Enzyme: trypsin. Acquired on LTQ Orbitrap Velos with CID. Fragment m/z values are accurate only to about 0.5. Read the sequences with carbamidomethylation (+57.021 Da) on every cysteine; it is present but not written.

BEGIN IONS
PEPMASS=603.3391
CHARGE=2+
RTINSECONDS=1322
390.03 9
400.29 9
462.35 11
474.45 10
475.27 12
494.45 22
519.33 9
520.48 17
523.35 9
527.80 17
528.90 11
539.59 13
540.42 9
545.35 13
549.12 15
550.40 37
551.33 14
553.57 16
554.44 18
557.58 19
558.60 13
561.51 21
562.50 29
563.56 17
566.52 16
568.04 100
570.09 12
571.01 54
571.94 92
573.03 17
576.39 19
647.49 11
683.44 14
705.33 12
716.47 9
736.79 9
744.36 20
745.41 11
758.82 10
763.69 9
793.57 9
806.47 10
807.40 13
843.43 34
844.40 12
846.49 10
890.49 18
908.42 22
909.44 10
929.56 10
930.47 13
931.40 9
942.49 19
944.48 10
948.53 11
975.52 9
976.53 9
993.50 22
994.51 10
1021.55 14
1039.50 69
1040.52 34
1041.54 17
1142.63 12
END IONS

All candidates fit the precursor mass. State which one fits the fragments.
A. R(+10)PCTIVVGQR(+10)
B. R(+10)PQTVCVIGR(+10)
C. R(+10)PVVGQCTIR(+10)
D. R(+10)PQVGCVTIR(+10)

Answer: C

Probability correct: 0.99
Interpreted peaks: 462.35 b4+; 519.33 b5+; 520.48 y9++; 744.36 y6+; 745.41 y6+ isotope; 807.40 b7+; 843.43 y7+; 844.40 y7+ isotope; 890.49 b8-H2O+; 908.42 b8+; 909.44 b8+ isotope; 942.49 y8+; 1021.55 b9+; 1039.50 y9+; 1040.52 y9+ isotope